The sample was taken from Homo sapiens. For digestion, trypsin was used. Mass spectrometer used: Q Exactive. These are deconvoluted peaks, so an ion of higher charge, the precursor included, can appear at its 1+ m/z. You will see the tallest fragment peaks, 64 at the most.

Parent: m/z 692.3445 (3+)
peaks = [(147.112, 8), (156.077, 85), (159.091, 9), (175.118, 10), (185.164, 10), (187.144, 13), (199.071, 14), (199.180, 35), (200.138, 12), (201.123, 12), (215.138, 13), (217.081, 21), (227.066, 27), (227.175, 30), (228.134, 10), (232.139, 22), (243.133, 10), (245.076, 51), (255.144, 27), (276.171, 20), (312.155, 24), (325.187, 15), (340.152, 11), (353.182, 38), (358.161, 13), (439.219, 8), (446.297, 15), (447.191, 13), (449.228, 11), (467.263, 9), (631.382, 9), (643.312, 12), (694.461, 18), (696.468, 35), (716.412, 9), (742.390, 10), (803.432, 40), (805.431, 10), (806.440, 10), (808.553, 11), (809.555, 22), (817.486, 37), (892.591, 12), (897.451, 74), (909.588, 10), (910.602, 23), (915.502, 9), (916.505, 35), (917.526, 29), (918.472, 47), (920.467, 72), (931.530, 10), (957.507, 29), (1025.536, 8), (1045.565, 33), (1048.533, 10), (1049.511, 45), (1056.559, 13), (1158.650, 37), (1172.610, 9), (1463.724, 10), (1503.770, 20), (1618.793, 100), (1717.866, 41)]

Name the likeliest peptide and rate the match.
1. EDIVDTMVFKPSDVMLVH (confidence 99%)

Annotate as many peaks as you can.
156.077 = y1, 217.081 = a2, 227.066 = b2-18, 245.076 = b2, 255.144 = y2, 340.152 = b3-18, 358.161 = b3, 439.219 = b4-18, 447.191 = VDTM internal, 449.228 = y8^2, 643.312 = PSDVML internal, 897.451 = y8, 1025.536 = y9, 1172.610 = y10, 1503.770 = y13, 1618.793 = y14, 1717.866 = y15

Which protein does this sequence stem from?
Ataxin-2-like protein (ATXN2L, Q8WWM7), residues 177 to 194.

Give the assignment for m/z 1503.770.
The signal at m/z 1503.770 corresponds to y13, namely the last 13 residues (TMVFKPSDVMLVH), charge 1+.

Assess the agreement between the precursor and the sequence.
The theoretical value, m/z 692.3444, yields a relative error of +0.1 ppm.